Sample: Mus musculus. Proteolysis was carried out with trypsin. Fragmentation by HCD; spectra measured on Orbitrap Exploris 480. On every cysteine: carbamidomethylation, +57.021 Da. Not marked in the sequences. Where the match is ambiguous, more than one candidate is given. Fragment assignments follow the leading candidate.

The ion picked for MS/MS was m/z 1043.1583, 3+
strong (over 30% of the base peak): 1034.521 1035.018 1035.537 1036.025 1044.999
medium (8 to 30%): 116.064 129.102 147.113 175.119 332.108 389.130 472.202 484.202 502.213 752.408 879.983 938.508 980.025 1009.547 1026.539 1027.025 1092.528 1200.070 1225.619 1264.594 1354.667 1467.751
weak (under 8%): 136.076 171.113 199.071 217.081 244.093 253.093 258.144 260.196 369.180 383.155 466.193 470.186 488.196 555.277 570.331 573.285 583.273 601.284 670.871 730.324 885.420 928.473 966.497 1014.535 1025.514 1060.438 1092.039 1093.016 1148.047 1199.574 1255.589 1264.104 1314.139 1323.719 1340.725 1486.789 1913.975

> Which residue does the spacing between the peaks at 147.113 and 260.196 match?
It works out to 113.083, which fits leucine or isoleucine (L/I) (residue mass 113.084).

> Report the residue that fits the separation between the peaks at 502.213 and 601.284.
The gap amounts to 99.071; the matching residue is valine (V) at residue mass 99.068.

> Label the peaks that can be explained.
y1 at 147.113, y2 at 260.196, y4 at 570.331, y7 at 938.508, y8 at 1009.547, y10 at 1225.619, y11 at 1354.667, y12 at 1467.751, y16(2+) at 928.473, y18(2+) at 1034.521, y19(2+) at 1092.039, y21(2+) at 1199.574, y22(2+) at 1264.104, b2 at 171.113, b3 at 258.144, b5 at 502.213, b6 at 601.284, b7 at 730.324, b10 at 1060.438, y1-H2O at 129.102, y18-H2O(2+) at 1025.514, y22-NH3(2+) at 1255.589, b4-H2O at 369.180, b5-H2O at 484.202, b6-H2O at 583.273, a6 at 573.285, internal SED at 332.108, internal GSED at 389.130, internal PDSTS at 488.196, imm. Y at 136.076, y18(2+) M+1 at 1035.018, y21(2+) M+1 at 1200.070

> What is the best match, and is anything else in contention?
1) LGSEDVESQDPDSTSLLESEAPRDYFLK - 0.99

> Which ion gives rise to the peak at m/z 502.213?
m/z 502.213, ion b5, the first 5 residues (LGSED), charge 1+.

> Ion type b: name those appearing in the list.
b2, b3, b5, b6, b7 and b10.

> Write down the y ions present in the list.
y1, y2, y4, y7, y8, y10, y11, y12, y16, y18, y19, y21 and y22.